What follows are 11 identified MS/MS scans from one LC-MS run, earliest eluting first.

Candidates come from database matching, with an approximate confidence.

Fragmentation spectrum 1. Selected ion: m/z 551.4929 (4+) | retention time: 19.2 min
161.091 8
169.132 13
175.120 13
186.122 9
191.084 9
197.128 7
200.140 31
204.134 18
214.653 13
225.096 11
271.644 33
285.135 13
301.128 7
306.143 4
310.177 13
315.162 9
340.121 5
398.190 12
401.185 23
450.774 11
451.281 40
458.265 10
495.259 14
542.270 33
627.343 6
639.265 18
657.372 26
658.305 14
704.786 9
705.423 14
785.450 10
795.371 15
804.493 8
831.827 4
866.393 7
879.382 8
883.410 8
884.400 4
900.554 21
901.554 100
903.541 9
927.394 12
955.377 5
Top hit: RRNDSGDHSDHMHYYQGK
ID confidence: good
Other possibilities: none close
Error: +0.7 ppm
Observed mass: 2201.942 Da
Fragment matches:
161.091 8 unknown
169.132 13 unknown
175.120 13 unknown
186.122 9 y2-H2O
191.084 9 unknown
197.128 7 unknown
200.140 31 unknown
204.134 18 y2
214.653 13 unknown
225.096 11 unknown
271.644 33 b4++
285.135 13 unknown
301.128 7 unknown
306.143 4 unknown
310.177 13 unknown
315.162 9 b5++
340.121 5 unknown
398.190 12 y6++
401.185 23 b7++
450.774 11 unknown
451.281 40 unknown
458.265 10 unknown
495.259 14 y4
542.270 33 b4
627.343 6 unknown
639.265 18 b11++
657.372 26 unknown
658.305 14 unknown
704.786 9 b12++
705.423 14 unknown
785.450 10 unknown
795.371 15 y6
804.493 8 unknown
831.827 4 unknown
866.393 7 unknown
879.382 8 unknown
883.410 8 unknown
884.400 4 unknown
900.554 21 unknown
901.554 100 unknown
903.541 9 unknown
927.394 12 b15-H2O++
955.377 5 unknown

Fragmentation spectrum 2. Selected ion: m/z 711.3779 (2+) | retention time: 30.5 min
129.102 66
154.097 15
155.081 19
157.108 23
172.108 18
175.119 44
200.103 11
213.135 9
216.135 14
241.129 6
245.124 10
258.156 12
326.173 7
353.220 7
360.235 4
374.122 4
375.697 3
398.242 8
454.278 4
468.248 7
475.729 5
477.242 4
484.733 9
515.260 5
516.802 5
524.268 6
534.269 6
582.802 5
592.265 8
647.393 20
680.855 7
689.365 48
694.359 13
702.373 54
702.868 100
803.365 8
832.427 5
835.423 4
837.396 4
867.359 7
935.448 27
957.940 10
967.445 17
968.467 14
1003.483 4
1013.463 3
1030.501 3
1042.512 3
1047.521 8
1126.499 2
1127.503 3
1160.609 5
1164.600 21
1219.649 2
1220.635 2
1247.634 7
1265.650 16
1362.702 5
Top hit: RTPVSYQNTISR
ID confidence: firm
Other possibilities: none close
Error: -0.7 ppm
Observed mass: 1420.741 Da
Fragment matches:
129.102 66 unknown
154.097 15 unknown
155.081 19 unknown
157.108 23 y1-H2O
172.108 18 unknown
175.119 44 y1
200.103 11 unknown
213.135 9 unknown
216.135 14 unknown
241.129 6 b2-NH3
245.124 10 y2-NH3
258.156 12 b2
326.173 7 unknown
353.220 7 unknown
360.235 4 unknown
374.122 4 unknown
375.697 3 unknown
398.242 8 unknown
454.278 4 b4
468.248 7 unknown
475.729 5 y8-H2O++
477.242 4 unknown
484.733 9 unknown
515.260 5 b9-H2O++
516.802 5 unknown
524.268 6 b9++
534.269 6 y9++
582.802 5 y10++
592.265 8 unknown
647.393 20 unknown
680.855 7 unknown
689.365 48 unknown
694.359 13 unknown
702.373 54 precursor-H2O++
702.868 100 precursor-NH3++
803.365 8 unknown
832.427 5 b7
835.423 4 unknown
837.396 4 unknown
867.359 7 unknown
935.448 27 unknown
957.940 10 unknown
967.445 17 unknown
968.467 14 y8
1003.483 4 unknown
1013.463 3 unknown
1030.501 3 b9-NH3
1042.512 3 unknown
1047.521 8 b9
1126.499 2 unknown
1127.503 3 unknown
1160.609 5 b10
1164.600 21 y10
1219.649 2 a11
1220.635 2 unknown
1247.634 7 b11
1265.650 16 y11
1362.702 5 unknown

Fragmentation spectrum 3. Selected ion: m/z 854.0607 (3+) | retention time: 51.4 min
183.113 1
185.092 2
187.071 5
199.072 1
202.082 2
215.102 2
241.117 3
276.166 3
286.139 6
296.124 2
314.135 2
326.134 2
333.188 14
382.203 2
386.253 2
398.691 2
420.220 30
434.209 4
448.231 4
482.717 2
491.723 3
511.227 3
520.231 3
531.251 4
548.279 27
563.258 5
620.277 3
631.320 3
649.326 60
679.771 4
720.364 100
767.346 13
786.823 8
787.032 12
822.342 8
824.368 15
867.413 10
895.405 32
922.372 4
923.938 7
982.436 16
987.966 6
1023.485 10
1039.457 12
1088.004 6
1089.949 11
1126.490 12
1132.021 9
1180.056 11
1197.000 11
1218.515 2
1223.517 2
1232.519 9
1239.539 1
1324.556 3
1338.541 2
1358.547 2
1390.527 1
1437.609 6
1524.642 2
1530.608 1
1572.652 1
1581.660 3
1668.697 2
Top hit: NSPSEAQNLDENTTEGWENRIR
ID confidence: good
Other possibilities: none close
Error: +0.7 ppm
Observed mass: 2559.160 Da
Fragment matches:
183.113 1 unknown
185.092 2 unknown
187.071 5 unknown
199.072 1 unknown
202.082 2 b2
215.102 2 unknown
241.117 3 unknown
276.166 3 unknown
286.139 6 unknown
296.124 2 unknown
314.135 2 unknown
326.134 2 unknown
333.188 14 unknown
382.203 2 unknown
386.253 2 unknown
398.691 2 unknown
420.220 30 unknown
434.209 4 unknown
448.231 4 unknown
482.717 2 unknown
491.723 3 unknown
511.227 3 unknown
520.231 3 unknown
531.251 4 unknown
548.279 27 unknown
563.258 5 unknown
620.277 3 unknown
631.320 3 y10++
649.326 60 unknown
679.771 4 unknown
720.364 100 unknown
767.346 13 unknown
786.823 8 unknown
787.032 12 y20+++
822.342 8 unknown
824.368 15 unknown
867.413 10 unknown
895.405 32 unknown
922.372 4 unknown
923.938 7 y15++
982.436 16 unknown
987.966 6 y16++
1023.485 10 y17++
1039.457 12 unknown
1088.004 6 y18++
1089.949 11 unknown
1126.490 12 unknown
1132.021 9 unknown
1180.056 11 y20++
1197.000 11 unknown
1218.515 2 unknown
1223.517 2 unknown
1232.519 9 unknown
1239.539 1 unknown
1324.556 3 unknown
1338.541 2 unknown
1358.547 2 unknown
1390.527 1 unknown
1437.609 6 unknown
1524.642 2 unknown
1530.608 1 unknown
1572.652 1 unknown
1581.660 3 unknown
1668.697 2 unknown

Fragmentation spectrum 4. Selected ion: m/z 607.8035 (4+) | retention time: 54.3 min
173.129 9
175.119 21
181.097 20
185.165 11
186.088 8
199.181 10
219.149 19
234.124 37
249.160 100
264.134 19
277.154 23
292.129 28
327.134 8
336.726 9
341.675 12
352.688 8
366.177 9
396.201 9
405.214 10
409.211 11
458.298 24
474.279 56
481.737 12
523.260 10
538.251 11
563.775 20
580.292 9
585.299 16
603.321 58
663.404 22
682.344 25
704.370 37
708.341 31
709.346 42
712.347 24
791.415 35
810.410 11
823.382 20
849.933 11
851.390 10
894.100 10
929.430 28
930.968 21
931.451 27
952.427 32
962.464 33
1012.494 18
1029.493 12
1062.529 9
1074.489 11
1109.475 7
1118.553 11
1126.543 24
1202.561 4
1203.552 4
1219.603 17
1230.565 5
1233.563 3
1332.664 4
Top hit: LYQYYLDHLTGVGNSTEGGRGK
ID confidence: firm
Other possibilities: none close
Error: +1.2 ppm
Observed mass: 2427.185 Da
Fragment matches:
173.129 9 unknown
175.119 21 unknown
181.097 20 unknown
185.165 11 unknown
186.088 8 unknown
199.181 10 unknown
219.149 19 unknown
234.124 37 unknown
249.160 100 a2
264.134 19 int. YQ-CO
277.154 23 b2
292.129 28 int. YQ
327.134 8 int. YY
336.726 9 unknown
341.675 12 unknown
352.688 8 y7++
366.177 9 int. LDH
396.201 9 y8++
405.214 10 b3
409.211 11 unknown
458.298 24 unknown
474.279 56 y5
481.737 12 y10++
523.260 10 unknown
538.251 11 unknown
563.775 20 unknown
580.292 9 unknown
585.299 16 unknown
603.321 58 y6
663.404 22 unknown
682.344 25 unknown
704.370 37 y7
708.341 31 unknown
709.346 42 unknown
712.347 24 unknown
791.415 35 unknown
810.410 11 unknown
823.382 20 unknown
849.933 11 unknown
851.390 10 unknown
894.100 10 unknown
929.430 28 unknown
930.968 21 y18++
931.451 27 unknown
952.427 32 unknown
962.464 33 y10
1012.494 18 y19++
1029.493 12 unknown
1062.529 9 unknown
1074.489 11 unknown
1109.475 7 unknown
1118.553 11 y12
1126.543 24 unknown
1202.561 4 unknown
1203.552 4 unknown
1219.603 17 y13
1230.565 5 unknown
1233.563 3 unknown
1332.664 4 unknown

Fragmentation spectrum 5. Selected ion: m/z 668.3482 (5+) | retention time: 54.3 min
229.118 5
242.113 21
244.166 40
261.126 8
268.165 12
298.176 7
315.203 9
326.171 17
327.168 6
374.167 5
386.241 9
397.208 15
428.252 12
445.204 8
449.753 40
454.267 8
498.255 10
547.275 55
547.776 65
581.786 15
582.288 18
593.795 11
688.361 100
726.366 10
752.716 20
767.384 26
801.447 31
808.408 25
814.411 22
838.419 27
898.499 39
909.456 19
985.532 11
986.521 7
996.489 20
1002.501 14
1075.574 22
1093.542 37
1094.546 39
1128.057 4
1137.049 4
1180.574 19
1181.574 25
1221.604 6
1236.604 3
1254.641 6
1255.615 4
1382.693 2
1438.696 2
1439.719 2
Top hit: APVETAQPAHPSPVSVSM(+15.99)KPDLPSPLSSQAAPK
ID confidence: good
Other possibilities: none close
Error: +0.7 ppm
Observed mass: 3336.705 Da
Fragment matches:
229.118 5 int. VE
242.113 21 unknown
244.166 40 y2
261.126 8 unknown
268.165 12 b3
298.176 7 y3-NH3
315.203 9 y3
326.171 17 int. PVE
327.168 6 unknown
374.167 5 int. SSQA
386.241 9 y4
397.208 15 b4
428.252 12 unknown
445.204 8 unknown
449.753 40 y9++
454.267 8 int. KPDL
498.255 10 b5
547.275 55 unknown
547.776 65 unknown
581.786 15 unknown
582.288 18 unknown
593.795 11 b12++
688.361 100 y7
726.366 10 b15-H2O++
752.716 20 b22+++
767.384 26 unknown
801.447 31 y8
808.408 25 unknown
814.411 22 unknown
838.419 27 unknown
898.499 39 y9
909.456 19 unknown
985.532 11 y10
986.521 7 unknown
996.489 20 unknown
1002.501 14 b10
1075.574 22 unknown
1093.542 37 unknown
1094.546 39 unknown
1128.057 4 unknown
1137.049 4 unknown
1180.574 19 unknown
1181.574 25 unknown
1221.604 6 unknown
1236.604 3 unknown
1254.641 6 unknown
1255.615 4 unknown
1382.693 2 unknown
1438.696 2 unknown
1439.719 2 unknown

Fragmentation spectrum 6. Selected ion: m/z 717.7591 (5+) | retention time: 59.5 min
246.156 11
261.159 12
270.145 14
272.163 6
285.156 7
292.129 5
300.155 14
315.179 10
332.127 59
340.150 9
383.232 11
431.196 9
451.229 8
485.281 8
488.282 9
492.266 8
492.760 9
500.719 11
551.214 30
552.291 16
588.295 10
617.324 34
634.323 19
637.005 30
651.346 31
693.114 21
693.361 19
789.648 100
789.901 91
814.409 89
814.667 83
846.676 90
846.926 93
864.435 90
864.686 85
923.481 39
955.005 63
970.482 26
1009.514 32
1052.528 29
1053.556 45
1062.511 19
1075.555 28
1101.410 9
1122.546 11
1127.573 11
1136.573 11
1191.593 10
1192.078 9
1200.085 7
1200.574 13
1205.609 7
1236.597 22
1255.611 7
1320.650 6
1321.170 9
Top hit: MAEVEAWKLQQLEEVRQQEEEQQKEELAR
ID confidence: good
Other possibilities: none close
Error: +0.4 ppm
Observed mass: 3583.759 Da
Fragment matches:
246.156 11 y2
261.159 12 unknown
270.145 14 unknown
272.163 6 unknown
285.156 7 unknown
292.129 5 unknown
300.155 14 unknown
315.179 10 unknown
332.127 59 b3
340.150 9 unknown
383.232 11 unknown
431.196 9 b4
451.229 8 unknown
485.281 8 unknown
488.282 9 y4
492.266 8 y8-H2O++
492.760 9 y8-NH3++
500.719 11 unknown
551.214 30 unknown
552.291 16 unknown
588.295 10 unknown
617.324 34 y5
634.323 19 unknown
637.005 30 unknown
651.346 31 unknown
693.114 21 unknown
693.361 19 unknown
789.648 100 unknown
789.901 91 unknown
814.409 89 unknown
814.667 83 unknown
846.676 90 unknown
846.926 93 unknown
864.435 90 unknown
864.686 85 unknown
923.481 39 y22+++
955.005 63 unknown
970.482 26 unknown
1009.514 32 unknown
1052.528 29 unknown
1053.556 45 unknown
1062.511 19 unknown
1075.555 28 unknown
1101.410 9 unknown
1122.546 11 unknown
1127.573 11 unknown
1136.573 11 unknown
1191.593 10 unknown
1192.078 9 unknown
1200.085 7 y19++
1200.574 13 unknown
1205.609 7 unknown
1236.597 22 unknown
1255.611 7 y20-NH3++
1320.650 6 unknown
1321.170 9 unknown

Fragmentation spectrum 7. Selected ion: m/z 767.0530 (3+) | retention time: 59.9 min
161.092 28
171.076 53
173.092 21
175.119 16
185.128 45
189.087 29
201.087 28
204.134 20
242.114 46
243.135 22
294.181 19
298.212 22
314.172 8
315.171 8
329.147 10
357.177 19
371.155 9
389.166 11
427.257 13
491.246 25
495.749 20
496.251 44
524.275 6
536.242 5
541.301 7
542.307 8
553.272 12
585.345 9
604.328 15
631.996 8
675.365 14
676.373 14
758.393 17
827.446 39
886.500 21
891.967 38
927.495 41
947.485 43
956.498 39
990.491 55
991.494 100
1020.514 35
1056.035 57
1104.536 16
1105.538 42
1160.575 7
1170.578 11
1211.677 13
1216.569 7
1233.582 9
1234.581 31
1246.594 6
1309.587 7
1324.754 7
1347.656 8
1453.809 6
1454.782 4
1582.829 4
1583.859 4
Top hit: STAEQEAEELEKLQQYKFK
ID confidence: firm
Other possibilities: none close
Error: -0.3 ppm
Observed mass: 2298.137 Da
Fragment matches:
161.092 28 a2
171.076 53 b2-H2O
173.092 21 unknown
175.119 16 unknown
185.128 45 unknown
189.087 29 b2
201.087 28 unknown
204.134 20 unknown
242.114 46 b3-H2O
243.135 22 unknown
294.181 19 y2
298.212 22 unknown
314.172 8 unknown
315.171 8 unknown
329.147 10 int. AEQ
357.177 19 unknown
371.155 9 b4-H2O
389.166 11 b4
427.257 13 unknown
491.246 25 unknown
495.749 20 unknown
496.251 44 unknown
524.275 6 unknown
536.242 5 unknown
541.301 7 unknown
542.307 8 unknown
553.272 12 unknown
585.345 9 y4
604.328 15 unknown
631.996 8 unknown
675.365 14 unknown
676.373 14 unknown
758.393 17 unknown
827.446 39 y13++
886.500 21 unknown
891.967 38 y14++
927.495 41 unknown
947.485 43 y15-NH3++
956.498 39 unknown
990.491 55 unknown
991.494 100 unknown
1020.514 35 y16++
1056.035 57 y17++
1104.536 16 unknown
1105.538 42 unknown
1160.575 7 unknown
1170.578 11 unknown
1211.677 13 y9
1216.569 7 unknown
1233.582 9 unknown
1234.581 31 unknown
1246.594 6 unknown
1309.587 7 unknown
1324.754 7 y10
1347.656 8 unknown
1453.809 6 y11
1454.782 4 unknown
1582.829 4 unknown
1583.859 4 unknown
Further peaks fit a co-eluting peptide: LAIENPM(+15.99)AALSAEGK [z=2] - 185.13 is b2, 204.13 is y2, 298.21 is b3, 427.26 is b4, 491.25 is y5, 541.30 is b5, 604.33 is y6, 675.37 is y7, 990.49 is y10, 1104.54 is y11, 1233.58 is y12

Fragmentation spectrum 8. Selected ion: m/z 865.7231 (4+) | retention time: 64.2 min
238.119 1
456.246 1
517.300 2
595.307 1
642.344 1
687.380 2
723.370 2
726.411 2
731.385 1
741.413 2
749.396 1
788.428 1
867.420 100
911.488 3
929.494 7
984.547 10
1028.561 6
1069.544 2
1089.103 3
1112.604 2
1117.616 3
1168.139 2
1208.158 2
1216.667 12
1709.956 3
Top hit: SSIKTPESVVPTGPELQPLTSAKQPVTPNLTSR
ID confidence: good
Other possibilities: none close
Error: +0.4 ppm
Observed mass: 3458.863 Da
Fragment matches:
238.119 1 unknown
456.246 1 b9-H2O++
517.300 2 b5
595.307 1 int. PTGPEL
642.344 1 b13++
687.380 2 y6
723.370 2 unknown
726.411 2 y20+++
731.385 1 unknown
741.413 2 y14-H2O++
749.396 1 unknown
788.428 1 y7
867.420 100 unknown
911.488 3 b9-H2O
929.494 7 b9
984.547 10 y9
1028.561 6 b10
1069.544 2 unknown
1089.103 3 y20++
1112.604 2 y10
1117.616 3 y21++
1168.139 2 y22++
1208.158 2 y23-NH3++
1216.667 12 y23++
1709.956 3 y16

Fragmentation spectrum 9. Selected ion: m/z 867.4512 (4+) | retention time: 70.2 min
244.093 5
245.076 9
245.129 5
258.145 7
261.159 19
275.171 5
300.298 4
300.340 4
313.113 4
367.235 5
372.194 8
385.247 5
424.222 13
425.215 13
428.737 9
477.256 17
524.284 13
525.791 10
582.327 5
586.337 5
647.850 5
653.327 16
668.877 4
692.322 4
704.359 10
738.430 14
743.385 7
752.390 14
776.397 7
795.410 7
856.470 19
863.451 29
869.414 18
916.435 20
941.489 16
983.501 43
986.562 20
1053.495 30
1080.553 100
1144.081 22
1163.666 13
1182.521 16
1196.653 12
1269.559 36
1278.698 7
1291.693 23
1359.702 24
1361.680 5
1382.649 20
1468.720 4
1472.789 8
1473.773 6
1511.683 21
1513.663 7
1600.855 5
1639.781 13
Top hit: QVPFNEVRLPPPPDIKKEISEGDEVEVYSR
ID confidence: good
Other possibilities: none close
Error: -0.7 ppm
Observed mass: 3465.776 Da
Fragment matches:
244.093 5 int. NE
245.076 9 int. DE
245.129 5 y2-NH3
258.145 7 int. KE
261.159 19 unknown
275.171 5 unknown
300.298 4 unknown
300.340 4 unknown
313.113 4 unknown
367.235 5 unknown
372.194 8 unknown
385.247 5 unknown
424.222 13 unknown
425.215 13 y3
428.737 9 unknown
477.256 17 unknown
524.284 13 y4
525.791 10 unknown
582.327 5 unknown
586.337 5 unknown
647.850 5 unknown
653.327 16 y5
668.877 4 unknown
692.322 4 unknown
704.359 10 unknown
738.430 14 unknown
743.385 7 int. PFNEVR
752.390 14 y6
776.397 7 unknown
795.410 7 y21+++
856.470 19 unknown
863.451 29 unknown
869.414 18 unknown
916.435 20 unknown
941.489 16 unknown
983.501 43 unknown
986.562 20 unknown
1053.495 30 y9
1080.553 100 y28+++
1144.081 22 y20++
1163.666 13 unknown
1182.521 16 y10
1196.653 12 unknown
1269.559 36 y11
1278.698 7 unknown
1291.693 23 unknown
1359.702 24 unknown
1361.680 5 unknown
1382.649 20 y12
1468.720 4 unknown
1472.789 8 unknown
1473.773 6 unknown
1511.683 21 y13
1513.663 7 unknown
1600.855 5 unknown
1639.781 13 y14

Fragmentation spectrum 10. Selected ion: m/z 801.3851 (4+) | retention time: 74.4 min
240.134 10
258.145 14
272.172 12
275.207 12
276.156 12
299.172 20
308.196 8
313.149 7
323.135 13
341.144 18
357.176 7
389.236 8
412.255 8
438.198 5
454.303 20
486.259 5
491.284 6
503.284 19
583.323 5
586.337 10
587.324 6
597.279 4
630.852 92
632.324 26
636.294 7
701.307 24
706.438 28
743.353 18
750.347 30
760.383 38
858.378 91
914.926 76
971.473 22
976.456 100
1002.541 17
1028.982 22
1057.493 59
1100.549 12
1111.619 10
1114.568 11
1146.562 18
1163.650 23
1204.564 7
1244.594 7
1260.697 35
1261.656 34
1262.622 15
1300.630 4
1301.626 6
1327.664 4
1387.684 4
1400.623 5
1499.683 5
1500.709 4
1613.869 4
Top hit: GSGLSMSAARSEHEVSEIIDGLSEQENLEK
ID confidence: good
Other possibilities: none close
Error: +0.5 ppm
Observed mass: 3201.511 Da
Fragment matches:
240.134 10 unknown
258.145 14 y2-H2O
272.172 12 unknown
275.207 12 unknown
276.156 12 y2
299.172 20 unknown
308.196 8 unknown
313.149 7 unknown
323.135 13 unknown
341.144 18 unknown
357.176 7 int. ENL
389.236 8 y3
412.255 8 unknown
438.198 5 unknown
454.303 20 unknown
486.259 5 y4-NH3
491.284 6 unknown
503.284 19 y4
583.323 5 unknown
586.337 10 unknown
587.324 6 unknown
597.279 4 unknown
630.852 92 unknown
632.324 26 y5
636.294 7 b13++
701.307 24 unknown
706.438 28 unknown
743.353 18 y6-NH3
750.347 30 b15++
760.383 38 y6
858.378 91 b17++
914.926 76 b18++
971.473 22 b19++
976.456 100 y8
1002.541 17 unknown
1028.982 22 b20++
1057.493 59 b21++
1100.549 12 unknown
1111.619 10 unknown
1114.568 11 unknown
1146.562 18 y10
1163.650 23 unknown
1204.564 7 unknown
1244.594 7 unknown
1260.697 35 unknown
1261.656 34 unknown
1262.622 15 unknown
1300.630 4 unknown
1301.626 6 unknown
1327.664 4 unknown
1387.684 4 unknown
1400.623 5 b14
1499.683 5 b15
1500.709 4 unknown
1613.869 4 unknown

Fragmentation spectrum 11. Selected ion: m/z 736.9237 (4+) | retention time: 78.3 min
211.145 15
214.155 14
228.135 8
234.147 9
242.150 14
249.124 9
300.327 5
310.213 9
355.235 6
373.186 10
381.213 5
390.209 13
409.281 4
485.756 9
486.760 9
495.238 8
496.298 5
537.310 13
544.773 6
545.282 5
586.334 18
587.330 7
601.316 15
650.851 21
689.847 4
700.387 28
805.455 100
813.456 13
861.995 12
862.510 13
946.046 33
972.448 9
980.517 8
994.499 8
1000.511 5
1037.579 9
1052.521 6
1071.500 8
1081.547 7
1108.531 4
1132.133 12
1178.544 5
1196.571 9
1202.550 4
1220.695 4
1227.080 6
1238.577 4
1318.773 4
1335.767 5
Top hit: QLLQAKPFQPALPLVVLVPSSRGDSAGR
ID confidence: good
Other possibilities: none close
Error: -0.0 ppm
Observed mass: 2943.666 Da
Fragment matches:
211.145 15 int. LP
214.155 14 a2
228.135 8 unknown
234.147 9 unknown
242.150 14 b2
249.124 9 unknown
300.327 5 unknown
310.213 9 int. PLV
355.235 6 b3
373.186 10 y4-NH3
381.213 5 unknown
390.209 13 y4
409.281 4 int. PLVV
485.756 9 unknown
486.760 9 unknown
495.238 8 y10++
496.298 5 unknown
537.310 13 y16+++
544.773 6 y11++
545.282 5 unknown
586.334 18 unknown
587.330 7 unknown
601.316 15 y12++
650.851 21 y13++
689.847 4 unknown
700.387 28 y14++
805.455 100 y16++
813.456 13 unknown
861.995 12 y17++
862.510 13 unknown
946.046 33 y19++
972.448 9 y10-NH3
980.517 8 unknown
994.499 8 unknown
1000.511 5 unknown
1037.579 9 b9-NH3
1052.521 6 unknown
1071.500 8 y11-NH3
1081.547 7 unknown
1108.531 4 unknown
1132.133 12 y22++
1178.544 5 unknown
1196.571 9 unknown
1202.550 4 unknown
1220.695 4 unknown
1227.080 6 unknown
1238.577 4 unknown
1318.773 4 unknown
1335.767 5 b12

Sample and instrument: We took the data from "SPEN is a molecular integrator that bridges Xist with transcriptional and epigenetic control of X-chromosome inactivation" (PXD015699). The sample was obtained from Mus musculus. The study asks how the Xist-binding protein SPEN mediates gene silencing during X-chromosome loss of activity in mouse embryos and embryonic stem cells. Proteomics after GFP-trap pull-down from nuclear extracts was used to identify protein partners of SPEN's SPOC domain. Sample conditions: material: nuclear extract; extract: GFP-trap immunoprecipitate. Protein digestion was performed with trypsin. The mass spectrometer used was Q Exactive HF-X, with HCD as the fragmentation method.